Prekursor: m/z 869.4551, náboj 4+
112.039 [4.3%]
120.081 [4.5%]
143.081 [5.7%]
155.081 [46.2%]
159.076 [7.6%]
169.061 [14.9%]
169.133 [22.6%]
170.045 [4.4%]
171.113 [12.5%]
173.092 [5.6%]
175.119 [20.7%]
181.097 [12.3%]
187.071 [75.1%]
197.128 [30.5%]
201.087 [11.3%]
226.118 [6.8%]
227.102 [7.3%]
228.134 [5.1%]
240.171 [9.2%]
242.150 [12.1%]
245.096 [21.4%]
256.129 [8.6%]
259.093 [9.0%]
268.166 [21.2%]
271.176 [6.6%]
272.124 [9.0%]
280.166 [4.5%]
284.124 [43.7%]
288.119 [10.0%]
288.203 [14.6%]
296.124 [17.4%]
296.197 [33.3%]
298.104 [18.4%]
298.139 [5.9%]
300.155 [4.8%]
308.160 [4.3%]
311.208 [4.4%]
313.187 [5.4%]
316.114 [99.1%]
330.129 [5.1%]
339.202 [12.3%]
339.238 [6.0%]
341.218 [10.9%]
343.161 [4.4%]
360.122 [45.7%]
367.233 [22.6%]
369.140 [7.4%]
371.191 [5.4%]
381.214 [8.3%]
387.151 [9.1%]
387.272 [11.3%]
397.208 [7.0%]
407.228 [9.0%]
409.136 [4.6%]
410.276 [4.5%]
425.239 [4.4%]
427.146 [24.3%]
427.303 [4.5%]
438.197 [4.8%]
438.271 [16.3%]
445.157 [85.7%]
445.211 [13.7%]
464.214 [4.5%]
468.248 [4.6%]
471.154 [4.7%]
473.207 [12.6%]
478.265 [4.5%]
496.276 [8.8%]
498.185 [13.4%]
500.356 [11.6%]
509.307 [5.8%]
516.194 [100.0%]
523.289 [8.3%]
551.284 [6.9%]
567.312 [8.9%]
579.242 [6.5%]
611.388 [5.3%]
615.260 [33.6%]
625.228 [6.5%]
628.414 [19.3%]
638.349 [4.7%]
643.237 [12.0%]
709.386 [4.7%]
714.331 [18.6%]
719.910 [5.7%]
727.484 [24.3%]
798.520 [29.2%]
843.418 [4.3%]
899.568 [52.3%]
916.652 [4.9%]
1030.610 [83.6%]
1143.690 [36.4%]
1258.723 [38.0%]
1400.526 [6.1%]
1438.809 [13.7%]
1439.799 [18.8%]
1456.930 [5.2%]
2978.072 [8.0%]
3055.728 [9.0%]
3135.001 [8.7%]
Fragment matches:
int(AA) 143.081
int(PG) 155.081
a2 159.076
b2-H2O 169.061
int(PV-CO) 169.133
int(AV) 171.113
int(TA) 173.092
y1 175.119
b2 187.071
int(PV) 197.128
int(EA) 201.087
int(APG) 226.118
int(EP) 227.102
int(VQ) 228.134
int(QL) 242.150
int(PM[Oxidation]) 245.096
int(EE) 259.093
int(PGI) 268.166
y2-NH3 271.176
int(AAE) 272.124
int(PGE) 284.124
a3 288.119
y2 288.203
int(PVV) 296.197
b3-H2O 298.104
int(AEP) 298.139
int(EAV) 300.155
b3 316.114
int(EEA) 330.129
int(VAAP) 339.202
int(VQL) 341.218
int(PM[Oxidation]D) 360.122
int(PVVA) 367.233
int(VAAE) 371.191
int(GEEA) 387.151
y3 387.272
int(AEPV) 397.208
int(EPVV) 425.239
b4-H2O 427.146
int(PVVAA) 438.271
b4 445.157
int(PM[Oxidation]DI) 473.207
b5-H2O 498.185
y4 500.356
b5 516.194
int(PGIPGE) 551.284
y5-NH3 611.388
b6 615.260
y5 628.414
int(PGEPM[Oxidation]D) 643.237
b7 714.331
y6 727.484
y7 798.520
y8 899.568
y9 1030.610
y10 1143.690
y11 1258.723
y13-CH4SO 1438.809
Best match: [Acetyl]-SGEEAVVAAEPVVAAPGIPGEPM[Oxidation]DIMTAVQLVLR
Chance of being right: 98%
Error: +3.7 ppm; Neutral mass: 3473.791 Da; Order not fixed by the main ion series: S1-G2, A8-M23

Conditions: The origin of the sample is Lathyrus oleraceus subsp. oleraceus. Recorded for this sample: material: seed protein isolate. Digest: trypsin. The mass spectrometer used for acquisition was Q Exactive.